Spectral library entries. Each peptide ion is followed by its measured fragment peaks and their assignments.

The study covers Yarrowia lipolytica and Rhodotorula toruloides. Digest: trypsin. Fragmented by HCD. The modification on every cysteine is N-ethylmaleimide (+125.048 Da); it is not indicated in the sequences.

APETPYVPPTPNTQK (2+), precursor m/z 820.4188
136.075 <1>(Y immonium)  137.958 <1>  141.101 <4>(a2)  147.112 <2>(y1)  159.091 <2>  169.096 <5>(b2)  178.323 <3>  201.122 <2>  213.086 <2>(internal ET-H2O)  227.101 <4>(internal PE)
229.117 <1>  231.097 <3>(internal ET)  233.128 <2>(internal PY-CO)  251.661 <1>  258.146 <2>(y2-NH3)  261.122 <5>(internal PY)  280.129 <2>(b3-H2O)  284.125 <2>  284.159 <1>  298.139 <5>(b3)
310.140 <1>(internal PET-H2O)  328.149 <7>(internal PET)  342.202 <3>  354.165 <1>  355.161 <2>  360.192 <6>(internal PYV)  362.172 <2>(internal TPY)  371.191 <3>(a4)  376.220 <2>(y3)  381.176 <4>(b4-H2O)
399.187 <13>(b4)  413.239 <2>  431.229 <6>  441.087 <1>  441.737 <4>(y8^2)  453.241 <2>  461.242 <2>(internal TPYV)  587.314 <8>(y5)  588.266 <2>(internal PETPY)  590.285 <1>
621.334 <2>(y11^2)  659.308 <3>(b6)  671.846 <2>(y12^2)  687.328 <3>  705.344 <9>  718.352 <1>  730.372 <4>(a7)  740.362 <7>(b7-H2O)  754.371 <3>  758.371 <15>(b7)
776.406 <2>  785.415 <5>(y7)  790.334 <2>  802.395 <3>  811.417 <4>(precursor-H2O^2)  864.460 <3>(y8-H2O)  865.439 <3>(y8-NH3)  882.467 <100>(y8)  981.536 <5>(y9)  1144.600 <2>(y10)
1241.651 <35>(y11)  1342.692 <3>(y12)  1453.733 <1>(y13-H2O)  1471.754 <2>(y13)
Posterior probability: 0.99